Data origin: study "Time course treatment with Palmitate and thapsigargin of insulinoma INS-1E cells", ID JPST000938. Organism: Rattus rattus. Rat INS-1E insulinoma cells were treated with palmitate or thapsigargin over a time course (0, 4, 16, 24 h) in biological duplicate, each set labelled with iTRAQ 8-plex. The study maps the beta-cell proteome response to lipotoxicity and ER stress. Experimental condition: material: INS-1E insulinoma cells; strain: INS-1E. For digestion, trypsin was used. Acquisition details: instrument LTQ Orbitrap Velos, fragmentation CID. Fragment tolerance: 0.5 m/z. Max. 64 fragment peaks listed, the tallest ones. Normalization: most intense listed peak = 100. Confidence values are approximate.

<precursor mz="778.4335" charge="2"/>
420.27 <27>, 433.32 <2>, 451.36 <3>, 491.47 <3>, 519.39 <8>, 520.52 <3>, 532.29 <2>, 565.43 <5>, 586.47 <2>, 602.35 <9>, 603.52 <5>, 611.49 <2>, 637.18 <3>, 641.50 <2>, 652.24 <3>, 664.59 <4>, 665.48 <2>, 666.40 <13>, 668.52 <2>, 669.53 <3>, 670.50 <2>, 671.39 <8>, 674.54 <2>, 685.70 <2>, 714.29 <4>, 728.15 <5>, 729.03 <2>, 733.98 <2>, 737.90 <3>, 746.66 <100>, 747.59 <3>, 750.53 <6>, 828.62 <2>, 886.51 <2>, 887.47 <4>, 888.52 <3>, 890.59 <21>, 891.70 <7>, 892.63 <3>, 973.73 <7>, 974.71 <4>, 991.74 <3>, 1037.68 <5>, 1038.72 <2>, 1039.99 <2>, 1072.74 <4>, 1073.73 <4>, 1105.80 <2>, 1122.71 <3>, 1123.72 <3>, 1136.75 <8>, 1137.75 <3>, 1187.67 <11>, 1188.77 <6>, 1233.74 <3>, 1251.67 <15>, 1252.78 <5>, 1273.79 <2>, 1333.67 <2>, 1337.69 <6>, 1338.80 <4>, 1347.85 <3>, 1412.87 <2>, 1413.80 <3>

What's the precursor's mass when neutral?
1554.852 Da; that is (m/z − 1.00728) times 2.

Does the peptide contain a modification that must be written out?
The answer is yes: an iTRAQ 8-plex tag on the N-terminus, oxidation on M3 and an iTRAQ 8-plex tag on K8.

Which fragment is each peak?
- 420.27: b_1
- 433.32: y_1-18
- 451.36: y_1
- 491.47: a_2
- 519.39: b_2
- 520.52: b_2 M+1
- 565.43: y_2
- 664.59: y_3
- 665.48: y_3 M+1
- 666.40: b_3
- 890.59: y_5
- 891.70: y_5 M+1
- 1037.68: y_6
- 1038.72: y_6 M+1
- 1136.75: y_7
- 1137.75: y_7 M+1

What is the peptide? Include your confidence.
(+304.21)-DVM(+15.99)PEVNK(+304.21) (confidence 0.99)